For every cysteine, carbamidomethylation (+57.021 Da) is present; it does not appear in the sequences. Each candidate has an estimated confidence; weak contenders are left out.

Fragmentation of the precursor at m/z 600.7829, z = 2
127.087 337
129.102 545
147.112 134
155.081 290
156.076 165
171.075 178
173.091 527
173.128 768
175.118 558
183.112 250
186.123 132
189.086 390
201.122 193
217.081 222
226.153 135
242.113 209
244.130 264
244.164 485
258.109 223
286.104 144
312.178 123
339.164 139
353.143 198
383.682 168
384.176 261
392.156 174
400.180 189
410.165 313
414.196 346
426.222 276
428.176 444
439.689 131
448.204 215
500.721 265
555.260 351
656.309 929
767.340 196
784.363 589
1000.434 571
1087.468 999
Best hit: ISSEQTENHR (99%)
Modifications: none
Error: -1.5 ppm
Bond coverage: 8 of 9
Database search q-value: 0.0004
Ion assignments:
173.128  a2
175.118  y1
183.112  b2-H2O
189.086  int SE-CO
201.122  b2
217.081  int SE
258.109  int EQ
312.178  y2
383.682  y6-H2O 2+
384.176  y6-NH3 2+
426.222  y3
448.204  y7-H2O 2+
500.721  y8 2+
555.260  y4
656.309  y5
767.340  y6-NH3
784.363  y6
1000.434  y8
1087.468  y9

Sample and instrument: Digestion was done with trypsin. The measurements were made on Q Exactive. Processing: isotope clusters collapsed and converted to charge 1; other peaks left as measured.